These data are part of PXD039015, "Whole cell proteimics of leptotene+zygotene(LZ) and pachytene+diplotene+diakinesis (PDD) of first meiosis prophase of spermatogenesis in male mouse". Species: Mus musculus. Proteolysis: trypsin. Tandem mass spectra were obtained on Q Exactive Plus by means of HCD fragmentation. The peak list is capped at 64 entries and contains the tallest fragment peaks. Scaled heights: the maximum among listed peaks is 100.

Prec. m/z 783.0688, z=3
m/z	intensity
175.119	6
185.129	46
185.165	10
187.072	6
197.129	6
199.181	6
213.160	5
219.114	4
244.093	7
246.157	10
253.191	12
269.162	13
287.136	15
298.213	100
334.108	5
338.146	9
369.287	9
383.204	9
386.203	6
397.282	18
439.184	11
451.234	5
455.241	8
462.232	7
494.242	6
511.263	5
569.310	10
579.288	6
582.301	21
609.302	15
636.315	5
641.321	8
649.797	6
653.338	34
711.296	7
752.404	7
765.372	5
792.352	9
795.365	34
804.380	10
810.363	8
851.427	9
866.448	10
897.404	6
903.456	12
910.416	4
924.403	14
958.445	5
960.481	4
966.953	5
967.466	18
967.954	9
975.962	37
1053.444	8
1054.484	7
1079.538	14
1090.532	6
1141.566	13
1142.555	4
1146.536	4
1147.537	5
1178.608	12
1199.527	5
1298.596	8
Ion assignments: 269.162 y2 +HL, 383.204 y3 +N, 511.263 y4 +Q, 582.301 y5 +A, 653.338 y6 +A, 752.404 y7 +V, 866.448 y8 +N, 1141.566 y11 +SST, 975.962 y19 2+, 185.129 b2 +AL, 298.213 b3 +I, 397.282 b4 +V, 494.242 y4-NH3, 636.315 y6-NH3, 966.953 y19-H2O 2+, 369.287 a4, 185.165 internal-IV-CO, 197.129 internal-VP, 213.160 internal-IV, 244.093 internal-DQ, 386.203 internal-TNVA, 439.184 internal-PPED
Likeliest peptide: ALIVPPEDQGSVSSTNVAAQNHL
Probability: 0.99
Intensity explained: 51%
Backbone bonds with an ion: 11 of 22
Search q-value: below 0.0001
Source protein: Testis-expressed protein 11 (Tex11, Q14AT2)
Protein positions: 925-947
Protein's organism: Mus musculus
Measured neutral mass: 2346.185 Da
Stretches of unproven order: A1-L2, P5-V12, S13-T15, H22-L23